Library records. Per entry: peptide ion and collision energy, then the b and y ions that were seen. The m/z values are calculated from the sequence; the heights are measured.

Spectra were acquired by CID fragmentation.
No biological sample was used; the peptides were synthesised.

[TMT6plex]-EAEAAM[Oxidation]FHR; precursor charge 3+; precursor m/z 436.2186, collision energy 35
• 156.593/3 <y2++>
• 175.119/25 <y1>
• 230.127/10 <y3++>
• 303.644/34 <y4++>
• 312.178/33 <y2>
• 339.163/38 <y5++>
• 359.213/5 <b1>
• 374.682/71 <y6++>
• 459.246/100 <y3>
• 474.721/2 <y8++>
• 559.292/89 <b3>
• 566.768/31 <b8++>
• 606.282/57 <y4>
• 630.330/96 <b4>
• 677.319/17 <y5>
• 701.367/60 <b5>
• 748.356/5 <y6>
• 848.402/10 <b6>
• 995.471/5 <b7>

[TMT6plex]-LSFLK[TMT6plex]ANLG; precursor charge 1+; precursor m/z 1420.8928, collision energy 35
• 430.286/2 <b2>
• 577.355/8 <b3>
• 690.439/13 <b4>
• 731.461/12 <y5>
• 844.545/8 <y6>
• 991.614/9 <y7>
• 1047.697/100 <b5>
• 1078.646/29 <y8>
• 1118.734/62 <b6>
• 1232.777/90 <b7>
• 1345.861/89 <b8>

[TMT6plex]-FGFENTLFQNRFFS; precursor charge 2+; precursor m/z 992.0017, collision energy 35
• 377.239/13 <b1>
• 400.187/1 <y3>
• 434.260/11 <b2>
• 529.775/2 <y8++>
• 556.288/4 <y4>
• 581.328/16 <b3>
• 637.320/1 <y10++>
• 670.331/11 <y5>
• 710.371/31 <b4>
• 775.375/4 <y12++>
• 792.412/51 <b11++>
• 798.389/12 <y6>
• 803.886/3 <y13++>
• 824.414/22 <b5>
• 865.946/43 <b12++>
• 925.462/72 <b6>
• 939.480/100 <b13++>
• 945.458/27 <y7>
• 1038.546/35 <b7>
• 1058.542/11 <y8>
• 1159.589/13 <y9>
• 1185.614/25 <b8>
• 1273.632/28 <y10>
• 1313.673/15 <b9>
• 1402.675/11 <y11>
• 1427.716/6 <b10>
• 1549.743/5 <y12>
• 1606.765/19 <y13>

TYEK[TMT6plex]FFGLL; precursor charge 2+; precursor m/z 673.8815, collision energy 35
• 245.186/4 <y2>
• 265.118/1 <b2>
• 302.207/4 <y3>
• 376.213/21 <b4++>
• 394.161/2 <b3>
• 449.276/7 <y4>
• 449.747/3 <b5++>
• 523.281/11 <b6++>
• 541.826/8 <y7++>
• 551.792/15 <b7++>
• 596.344/6 <y5>
• 608.334/100 <b8++>
• 623.358/3 <y8++>
• 751.419/12 <b4>
• 898.487/14 <b5>
• 953.602/6 <y6>
• 1045.556/22 <b6>
• 1082.645/4 <y7>
• 1102.577/8 <b7>

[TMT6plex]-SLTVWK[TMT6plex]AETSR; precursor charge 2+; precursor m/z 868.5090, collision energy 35
• 317.202/24 <b1>
• 363.199/38 <y3>
• 430.286/24 <b2>
• 460.772/5 <y6++>
• 492.241/10 <y4>
• 531.334/55 <b3>
• 553.811/19 <y7++>
• 563.278/31 <y5>
• 587.373/19 <b6++>
• 603.346/12 <y8++>
• 630.402/48 <b4>
• 653.869/12 <y9++>
• 687.413/33 <b8++>
• 710.411/19 <y10++>
• 737.937/36 <b9++>
• 781.453/93 <b10++>
• 816.482/76 <b5>
• 920.536/62 <y6>
• 1106.616/100 <y7>
• 1173.740/26 <b6>
• 1205.684/57 <y8>
• 1244.777/14 <b7>
• 1306.732/60 <y9>
• 1373.819/48 <b8>
• 1419.816/38 <y10>
• 1474.867/7 <b9>
• 1561.899/45 <b10>

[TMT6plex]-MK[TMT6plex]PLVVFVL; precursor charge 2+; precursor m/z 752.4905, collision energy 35
• 464.806/3 <b4++>
• 514.341/15 <b5++>
• 563.875/34 <b6++>
• 572.389/1 <y8++>
• 637.409/100 <b7++>
• 686.943/70 <b8++>
• 718.469/7 <b2>
• 786.512/5 <y7>
• 928.605/1 <b4>
• 1027.674/4 <b5>
• 1126.742/4 <b6>
• 1273.811/1 <b7>

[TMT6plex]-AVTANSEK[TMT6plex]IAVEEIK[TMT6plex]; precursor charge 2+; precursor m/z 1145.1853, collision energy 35
• 376.276/56 <y1>
• 400.276/18 <b2>
• 489.360/57 <y2>
• 501.323/21 <b3>
• 572.361/17 <b4>
• 618.402/36 <y3>
• 630.372/7 <b8++>
• 686.403/19 <b5>
• 686.914/44 <b9++>
• 694.450/18 <y8++>
• 722.432/23 <b10++>
• 747.445/67 <y4>
• 758.971/7 <y9++>
• 771.966/19 <b11++>
• 773.435/11 <b6>
• 802.487/19 <y10++>
• 836.488/38 <b12++>
• 846.513/40 <y5>
• 859.509/24 <y11++>
• 895.027/23 <y12++>
• 901.009/100 <b13++>
• 902.478/48 <b7>
• 917.551/86 <y6>
• 945.551/50 <y13++>
• 957.551/74 <b14++>
• 995.085/27 <y14++>
• 1030.635/51 <y7>
• 1259.736/52 <b8>
• 1372.820/65 <b9>
• 1387.892/42 <y8>
• 1443.857/61 <b10>
• 1516.935/15 <y9>
• 1542.926/63 <b11>
• 1603.967/23 <y10>
• 1671.968/48 <b12>
• 1718.010/21 <y11>
• 1789.047/11 <y12>
• 1801.011/67 <b13>
• 1890.095/25 <y13>
• 1914.095/36 <b14>
• 1989.163/7 <y14>

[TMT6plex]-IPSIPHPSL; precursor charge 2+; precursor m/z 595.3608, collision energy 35
• 219.134/4 <y2>
• 316.187/50 <y3>
• 343.254/20 <b1>
• 424.237/14 <y8++>
• 437.771/41 <b6++>
• 453.246/1 <y4>
• 486.297/7 <b7++>
• 527.339/6 <b3>
• 529.813/37 <b8++>
• 550.298/30 <y5>
• 640.423/75 <b4>
• 737.476/5 <b5>
• 847.467/24 <y8>
• 874.535/100 <b6>

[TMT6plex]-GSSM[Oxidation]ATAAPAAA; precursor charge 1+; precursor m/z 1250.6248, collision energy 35
• 461.256/2 <b3>
• 608.291/3 <b4>
• 679.328/4 <b5>
• 780.376/12 <b6>
• 851.413/37 <b7>
• 922.450/100 <b8>
• 1019.503/1 <b9>
• 1090.540/13 <b10>
• 1161.577/24 <b11>

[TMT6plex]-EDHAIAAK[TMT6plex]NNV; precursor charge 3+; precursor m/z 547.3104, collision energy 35
• 232.129/2 <y2>
• 306.153/58 <b3++>
• 341.672/96 <b4++>
• 346.172/8 <y3>
• 359.213/4 <b1>
• 387.737/6 <y5++>
• 398.214/67 <b5++>
• 423.256/12 <y6++>
• 433.732/87 <b6++>
• 469.251/38 <b7++>
• 474.240/17 <b2>
• 479.798/19 <y7++>
• 515.316/83 <y8++>
• 583.846/4 <y9++>
• 611.299/27 <b3>
• 641.359/4 <y10++>
• 647.880/100 <b8++>
• 682.336/29 <b4>
• 703.430/31 <y4>
• 704.901/21 <b9++>
• 774.467/48 <y5>
• 795.420/15 <b5>
• 845.504/58 <y6>
• 866.457/6 <b6>
• 937.494/4 <b7>
• 958.588/8 <y7>

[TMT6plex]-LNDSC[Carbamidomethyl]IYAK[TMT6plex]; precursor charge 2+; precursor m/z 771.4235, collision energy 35
• 343.254/9 <b1>
• 376.276/20 <y1>
• 447.313/16 <y2>
• 457.297/9 <b2>
• 572.324/100 <b3>
• 610.376/29 <y3>
• 659.356/9 <b4>
• 723.460/14 <y4>
• 819.387/15 <b5>
• 883.491/9 <y5>
• 932.471/16 <b6>
• 970.523/99 <y6>
• 1085.550/9 <y7>
• 1095.534/15 <b7>
• 1166.571/14 <b8>
• 1199.593/20 <y8>

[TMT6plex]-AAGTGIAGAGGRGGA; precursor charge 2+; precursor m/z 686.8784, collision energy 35
• 273.143/22 <y7++>
• 301.207/42 <b1>
• 360.199/2 <y4>
• 372.244/29 <b2>
• 417.220/3 <y5>
• 422.225/3 <y11++>
• 429.266/26 <b3>
• 472.749/10 <y12++>
• 474.242/17 <y6>
• 501.260/2 <y13++>
• 530.314/27 <b4>
• 536.778/5 <y14++>
• 545.279/11 <y7>
• 585.333/100 <b12++>
• 587.335/60 <b5>
• 602.300/49 <y8>
• 613.844/16 <b13++>
• 642.354/46 <b14++>
• 700.419/59 <b6>
• 771.456/72 <b7>
• 786.422/19 <y10>
• 828.478/35 <b8>
• 843.443/58 <y11>
• 899.515/52 <b9>
• 944.491/26 <y12>
• 956.536/20 <b10>
• 1001.512/89 <y13>
• 1013.558/15 <b11>
• 1072.549/98 <y14>